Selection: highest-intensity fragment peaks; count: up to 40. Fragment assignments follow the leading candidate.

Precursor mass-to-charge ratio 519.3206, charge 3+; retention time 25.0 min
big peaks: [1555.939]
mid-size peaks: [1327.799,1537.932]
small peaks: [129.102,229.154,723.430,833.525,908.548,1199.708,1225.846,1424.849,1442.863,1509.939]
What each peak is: 229.15 is y2, 833.53 is y7, 723.43 is b5, 908.55 is b7, 1199.71 is b9, 1327.80 is b10, 1424.85 is b11, 1555.94 is parent
Best candidate: RKFYKGKKYKPL
Confidence in the match: probable, 90%
Calculated monoisotopic mass: 1554.9399 Da
Intensity explained: 88%
Bonds covered: 5 of 11
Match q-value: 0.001
Source protein: Large ribosomal subunit protein uL29 (RPL35, Q3MHM7)
Precursor neutral mass: 1554.940 Da

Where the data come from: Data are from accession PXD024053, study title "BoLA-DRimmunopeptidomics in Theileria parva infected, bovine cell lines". The sample was prepared from Bos taurus. Digestion enzyme: none used.